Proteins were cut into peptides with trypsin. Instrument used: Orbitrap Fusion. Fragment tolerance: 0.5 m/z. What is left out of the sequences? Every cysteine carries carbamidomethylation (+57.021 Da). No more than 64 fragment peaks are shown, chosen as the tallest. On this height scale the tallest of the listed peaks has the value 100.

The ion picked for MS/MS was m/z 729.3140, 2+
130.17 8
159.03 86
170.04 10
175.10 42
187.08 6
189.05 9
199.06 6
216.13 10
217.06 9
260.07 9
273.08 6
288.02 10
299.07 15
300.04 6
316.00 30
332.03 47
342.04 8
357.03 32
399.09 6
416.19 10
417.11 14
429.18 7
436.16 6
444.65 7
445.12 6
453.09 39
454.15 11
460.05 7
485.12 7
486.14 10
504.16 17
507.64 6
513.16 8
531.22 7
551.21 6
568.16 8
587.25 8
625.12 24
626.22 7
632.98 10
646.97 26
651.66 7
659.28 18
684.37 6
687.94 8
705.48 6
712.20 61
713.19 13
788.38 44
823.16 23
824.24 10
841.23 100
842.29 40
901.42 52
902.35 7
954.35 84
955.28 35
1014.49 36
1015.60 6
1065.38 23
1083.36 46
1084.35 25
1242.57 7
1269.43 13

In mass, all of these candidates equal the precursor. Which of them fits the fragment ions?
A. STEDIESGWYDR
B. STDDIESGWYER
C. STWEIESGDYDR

C, that is, STWEIESGDYDR.

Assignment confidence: 99%
Fragment ions: 159.03 imm(W), 175.10 y_1, 189.05 b_2, 273.08 y_2-NH3, 357.03 b_3-H2O or y_6^2+, 436.16 y_3-NH3, 453.09 y_3, 454.15 y_3 13C, 486.14 b_4-H2O, 504.16 b_4, 551.21 y_4-NH3, 568.16 y_4, 625.12 y_5, 626.22 y_5 13C, 712.20 y_6, 713.19 y_6 13C, 823.16 y_7-H2O, 841.23 y_7, 842.29 y_7 13C, 954.35 y_8, 955.28 y_8 13C, 1065.38 y_9-H2O, 1083.36 y_9, 1084.35 y_9 13C, 1269.43 y_10